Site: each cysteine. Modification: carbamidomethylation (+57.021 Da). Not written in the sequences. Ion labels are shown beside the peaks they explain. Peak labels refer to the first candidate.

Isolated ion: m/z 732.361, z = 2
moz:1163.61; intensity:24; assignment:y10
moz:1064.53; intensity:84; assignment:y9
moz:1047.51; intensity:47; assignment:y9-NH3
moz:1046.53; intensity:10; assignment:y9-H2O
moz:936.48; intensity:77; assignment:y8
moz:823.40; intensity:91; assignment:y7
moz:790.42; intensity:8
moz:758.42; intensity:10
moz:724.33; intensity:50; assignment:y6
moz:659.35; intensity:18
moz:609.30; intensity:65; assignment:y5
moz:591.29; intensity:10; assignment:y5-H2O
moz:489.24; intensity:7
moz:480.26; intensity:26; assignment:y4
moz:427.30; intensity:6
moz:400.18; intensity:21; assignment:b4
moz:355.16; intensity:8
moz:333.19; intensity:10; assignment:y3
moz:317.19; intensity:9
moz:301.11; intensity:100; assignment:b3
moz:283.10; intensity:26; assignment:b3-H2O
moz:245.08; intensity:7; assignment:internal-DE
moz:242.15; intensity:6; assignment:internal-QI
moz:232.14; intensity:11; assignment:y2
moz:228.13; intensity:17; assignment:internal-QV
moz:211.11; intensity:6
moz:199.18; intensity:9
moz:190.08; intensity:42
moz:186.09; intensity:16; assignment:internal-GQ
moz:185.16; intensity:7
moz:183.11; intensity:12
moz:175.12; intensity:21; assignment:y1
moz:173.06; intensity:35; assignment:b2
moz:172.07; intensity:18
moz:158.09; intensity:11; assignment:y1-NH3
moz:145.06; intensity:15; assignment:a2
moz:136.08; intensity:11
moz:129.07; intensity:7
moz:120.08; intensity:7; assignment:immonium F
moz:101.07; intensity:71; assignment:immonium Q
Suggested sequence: DGQVQIVDEFTGR
Posterior probability: 99%
PTMs: none; Elemental formula: C62H98N18O23; Matched intensity: 83%; Cleavages seen: 11 of 12; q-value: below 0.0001; Precursor neutral mass: 1462.707 Da; Order not fixed by the main ion series: D1-G2
Probable co-eluting peptide: ILELEEHNNYALVGLGDAAR (3+, m/z 733.05): 317.19 = y3; 489.24 = y5; 659.35 = y7; 758.42 = y8

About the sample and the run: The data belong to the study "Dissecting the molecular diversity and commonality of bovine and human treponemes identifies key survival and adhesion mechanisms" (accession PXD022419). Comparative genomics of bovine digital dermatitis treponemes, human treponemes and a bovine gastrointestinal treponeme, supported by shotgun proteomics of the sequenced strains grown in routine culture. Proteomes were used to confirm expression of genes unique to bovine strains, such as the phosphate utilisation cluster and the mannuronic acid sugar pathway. Conditions of this sample: material: cell pellet. The proteins were cleaved with trypsin. MS instrument: Q Exactive.